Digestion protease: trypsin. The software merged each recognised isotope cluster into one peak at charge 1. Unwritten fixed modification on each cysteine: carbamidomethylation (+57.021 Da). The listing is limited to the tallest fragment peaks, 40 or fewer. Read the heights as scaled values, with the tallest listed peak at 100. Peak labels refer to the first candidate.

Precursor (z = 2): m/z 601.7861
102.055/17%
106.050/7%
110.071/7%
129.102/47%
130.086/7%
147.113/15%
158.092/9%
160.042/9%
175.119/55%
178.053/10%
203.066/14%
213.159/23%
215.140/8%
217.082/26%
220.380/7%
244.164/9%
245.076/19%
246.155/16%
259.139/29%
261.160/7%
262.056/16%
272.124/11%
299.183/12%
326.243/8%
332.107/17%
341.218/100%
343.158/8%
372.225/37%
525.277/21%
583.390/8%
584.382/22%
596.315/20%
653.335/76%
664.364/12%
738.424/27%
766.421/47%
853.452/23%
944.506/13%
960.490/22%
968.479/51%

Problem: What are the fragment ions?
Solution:
y1+ +S: 106.050
b3+ +RAA: 299.183
b5+ +PE: 525.277
b6+ +A: 596.315
b7+ +G: 653.335
b8+ +L: 766.421
b9+ +S: 853.452
b10+ +D: 968.479
y2-H2O+: 217.082
y3-H2O+: 332.107
a8+: 738.424
imm(E): 102.055

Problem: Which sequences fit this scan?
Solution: RAAPEAGLSDES
Probability: 99%

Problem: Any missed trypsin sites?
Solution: The chain stayed uncut after R1, which makes 1.